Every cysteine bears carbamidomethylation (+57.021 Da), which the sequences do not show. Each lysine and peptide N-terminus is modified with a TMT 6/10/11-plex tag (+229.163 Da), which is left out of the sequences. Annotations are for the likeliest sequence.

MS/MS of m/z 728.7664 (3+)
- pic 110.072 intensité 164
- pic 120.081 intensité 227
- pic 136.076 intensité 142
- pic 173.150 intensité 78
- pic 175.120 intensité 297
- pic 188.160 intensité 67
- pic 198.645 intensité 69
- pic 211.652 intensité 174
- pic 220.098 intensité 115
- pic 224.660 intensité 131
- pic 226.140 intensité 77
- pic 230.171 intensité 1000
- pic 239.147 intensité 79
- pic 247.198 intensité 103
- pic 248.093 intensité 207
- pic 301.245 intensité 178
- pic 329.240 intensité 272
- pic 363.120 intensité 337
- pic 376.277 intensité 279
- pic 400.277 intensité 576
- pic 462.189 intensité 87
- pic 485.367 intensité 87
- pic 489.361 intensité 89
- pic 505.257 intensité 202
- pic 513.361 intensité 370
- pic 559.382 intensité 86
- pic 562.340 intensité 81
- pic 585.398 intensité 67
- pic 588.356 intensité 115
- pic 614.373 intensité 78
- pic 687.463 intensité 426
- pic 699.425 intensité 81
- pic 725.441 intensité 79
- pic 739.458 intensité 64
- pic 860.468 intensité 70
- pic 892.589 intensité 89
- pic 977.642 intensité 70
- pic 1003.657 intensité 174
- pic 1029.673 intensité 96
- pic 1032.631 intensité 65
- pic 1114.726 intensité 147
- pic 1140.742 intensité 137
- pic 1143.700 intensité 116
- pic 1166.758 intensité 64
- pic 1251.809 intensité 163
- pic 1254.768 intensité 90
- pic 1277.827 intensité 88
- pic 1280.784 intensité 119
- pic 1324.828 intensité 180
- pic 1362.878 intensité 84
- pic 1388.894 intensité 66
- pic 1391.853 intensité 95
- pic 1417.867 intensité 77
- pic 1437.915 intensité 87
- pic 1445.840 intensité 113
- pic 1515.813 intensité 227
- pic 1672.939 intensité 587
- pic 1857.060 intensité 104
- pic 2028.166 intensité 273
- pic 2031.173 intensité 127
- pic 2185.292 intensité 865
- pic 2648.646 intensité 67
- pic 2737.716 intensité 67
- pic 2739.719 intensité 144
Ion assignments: y1+ = 175.120 | intact tag = 230.171 | a1+ = 301.245 | b1+ = 329.240 | b2+ = 400.277 | a3+ = 485.367 | y4+ = 505.257 | b3+ = 513.361 | b5+ = 739.458 | y7+ = 860.468 | b8+ = 1324.828 | b9+ = 1437.915 | y10+ = 1445.840
First choice: VAIPEVKEIIEGCIR
Probability correct: 0.99
Calculated mass: 2183.2754 Da
Mass error: +0.9 ppm
Cleavages seen: 8 of 14
Taxon: Homo sapiens

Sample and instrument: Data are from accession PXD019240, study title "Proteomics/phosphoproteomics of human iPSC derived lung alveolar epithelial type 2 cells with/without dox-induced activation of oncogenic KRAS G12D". The material is from Homo sapiens. Experimental condition: strain: iPSC line with NKX2-1 GFP and SFTPC tdTomato reporters; material: iPSC-derived alveolar epithelial type 2 cells; genotype: doxycycline-inducible KRAS G12D in AAVS1; extract: whole proteome; tmt mix: doxycycline vs vehicle. Digestion of the proteins employed trypsin. What were the spectra measured on? Q Exactive HF-X. Peaks come from MaxQuant's processed lists, in which most multiply charged fragments are given as 1+.